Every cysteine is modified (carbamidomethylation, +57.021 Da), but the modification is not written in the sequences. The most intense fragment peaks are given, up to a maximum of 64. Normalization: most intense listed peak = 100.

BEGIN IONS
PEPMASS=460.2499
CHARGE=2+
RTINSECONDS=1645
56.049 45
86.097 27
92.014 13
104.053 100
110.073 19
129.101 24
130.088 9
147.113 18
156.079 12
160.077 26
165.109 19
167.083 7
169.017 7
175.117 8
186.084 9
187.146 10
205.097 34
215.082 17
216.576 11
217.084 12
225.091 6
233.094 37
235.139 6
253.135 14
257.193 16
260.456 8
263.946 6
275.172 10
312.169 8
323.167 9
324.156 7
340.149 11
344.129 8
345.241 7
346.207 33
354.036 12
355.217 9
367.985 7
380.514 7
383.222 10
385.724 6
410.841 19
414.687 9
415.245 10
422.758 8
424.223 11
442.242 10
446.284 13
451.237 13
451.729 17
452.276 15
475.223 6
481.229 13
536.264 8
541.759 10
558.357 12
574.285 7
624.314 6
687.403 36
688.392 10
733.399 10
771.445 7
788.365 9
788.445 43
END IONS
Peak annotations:
ion	m/z
y1 +K	147.113
y2 +Q	275.172
y3 +A	346.207
y5 +LV	558.357
y6 +E	687.403
y7 +T	788.445
b2 +MT	233.094
b4 +EL	475.223
b5 +V	574.285
y1-H2O	129.101
y1-NH3	130.088
y7-H2O^2+	385.724
b2-H2O	215.082
b3-H2O	344.129
a2	205.097
parent-H2O^2+	451.237
parent-NH3^2+	451.729
immonium L/I	86.097
immonium M	104.053
Best candidate: MTELVAQK - confident, 99%
Calculated monoisotopic mass: 918.4845 Da
Bond coverage: 7 of 7
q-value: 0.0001
Protein match: Phosphosulfolactate synthase (HFX_5167, I3R9U1)
Residues: 133-140
Measured neutral mass: 918.485 Da
Order not fixed by the main ion series: none

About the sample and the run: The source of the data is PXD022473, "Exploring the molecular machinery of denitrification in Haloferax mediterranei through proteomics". Organism: Haloferax mediterranei ATCC 33500. Recorded for this sample: strain: R-4 (ATCC 33500); material: membrane fraction (detergent micelles); genotype: wild type; treatment: anaerobic with 50 mM nitrate (denitrifying); time: 6 days anaerobic incubation; medium: 20% salt water with 0.5% yeast extract; extract: Triton X-100 solubilised membrane proteins; method: reversed-phase peptide LC, positive ESI QTOF, Auto MS/MS. Digestion protease: trypsin. The technique used to fragment the peptides was CID.